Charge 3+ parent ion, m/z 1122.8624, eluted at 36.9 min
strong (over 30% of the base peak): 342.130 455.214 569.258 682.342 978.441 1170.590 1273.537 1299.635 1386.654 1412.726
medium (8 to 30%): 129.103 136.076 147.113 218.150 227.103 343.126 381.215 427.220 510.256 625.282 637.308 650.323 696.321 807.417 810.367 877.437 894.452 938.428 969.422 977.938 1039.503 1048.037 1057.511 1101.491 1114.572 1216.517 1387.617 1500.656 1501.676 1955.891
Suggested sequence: SVANQHGLSYIELPEDINLGDYQNADEYAK
Posterior probability: 99%
Mods: none
Precursor mass error: -1.0 ppm
Explained intensity: 86%
Cleavages seen: 20 of 29
Observed mass: 3365.565 Da
Identified fragments: 147.11 y1 | 218.15 y2 | 381.22 y3 | 510.26 y4 | 625.28 y5 | 696.32 y6 | 810.37 y7 | 938.43 y8 | 1101.49 y9 | 1216.52 y10 | 1273.54 y11 | 1500.66 y13 | 977.94 y17²⁺ | 637.31 b6 | 807.42 b8 | 894.45 b9 | 1057.51 b10 | 1170.59 b11 | 1299.64 b12 | 650.32 b12²⁺ | 1412.73 b13 | 877.44 b16²⁺ | 129.10 y1-H2O | 969.42 y17-NH3²⁺ | 1039.50 b10-H2O | 227.10 internal-PE | 342.13 internal-PED | 455.21 internal-LPED | 569.26 internal-PEDIN | 682.34 internal-PEDINL | 136.08 imm. Y | 978.44 y17²⁺ iso1

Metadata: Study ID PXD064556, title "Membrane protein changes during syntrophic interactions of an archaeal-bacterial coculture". Species in the dataset: Nitratidesulfovibrio vulgaris str. Hildenborough and Methanococcus maripaludis S2. Conditions of this sample: treatment: monoculture; material: whole cells; medium: CCMA medium, anaerobic, 37 °C; time: stationary phase. The digestion used trypsin. Recorded with HCD fragmentation (instrument: Orbitrap Exploris 480).